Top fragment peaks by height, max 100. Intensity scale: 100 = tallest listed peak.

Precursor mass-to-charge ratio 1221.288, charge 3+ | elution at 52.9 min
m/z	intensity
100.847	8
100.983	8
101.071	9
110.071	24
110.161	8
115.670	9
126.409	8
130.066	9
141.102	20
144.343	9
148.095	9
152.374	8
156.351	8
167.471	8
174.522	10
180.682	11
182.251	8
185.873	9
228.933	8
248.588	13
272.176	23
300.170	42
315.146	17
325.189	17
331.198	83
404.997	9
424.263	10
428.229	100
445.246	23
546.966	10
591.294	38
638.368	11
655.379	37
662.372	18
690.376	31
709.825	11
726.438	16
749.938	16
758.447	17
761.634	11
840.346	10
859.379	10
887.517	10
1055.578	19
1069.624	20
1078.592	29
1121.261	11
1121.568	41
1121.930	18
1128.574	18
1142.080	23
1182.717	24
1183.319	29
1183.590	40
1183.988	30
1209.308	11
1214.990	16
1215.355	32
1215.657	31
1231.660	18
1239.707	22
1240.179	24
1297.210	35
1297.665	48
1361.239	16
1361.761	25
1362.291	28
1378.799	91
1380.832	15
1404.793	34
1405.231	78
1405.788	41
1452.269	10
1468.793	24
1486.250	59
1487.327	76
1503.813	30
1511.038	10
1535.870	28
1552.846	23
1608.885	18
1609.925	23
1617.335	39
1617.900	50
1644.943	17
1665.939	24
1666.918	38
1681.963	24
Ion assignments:
331.198,y3 +PSK
445.246,y4 +N
655.379,y6 +PL
1378.799,y13
1486.250,y26++
1617.335,y28++ +YV
300.170,b2 +IW
428.229,b3 +Q
591.294,b4 +Y
1183.590,b9
1361.761,y13-NH3
272.176,a2
325.189,int(PLN)
101.071,Imm-Q
110.071,Imm-H
Candidates: {"IWQYVYSKDQLQTFSEEHPVLLTEAPLNPSK selected as M+1": "85%"}
Modifications: none
Calculated mass: 3659.8512 Da
Matched intensity: 30%
Source protein: Beta-centractin (ACTR1B, P42025)
Organism: Homo sapiens
Order not shown by the fragments: I1-W2, Y6-D9, Q10-H18, P19-A25, P26-L27, P29-K31

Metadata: The sample was obtained from Homo sapiens. Digestion was done with trypsin. Precursor fragmentation: HCD.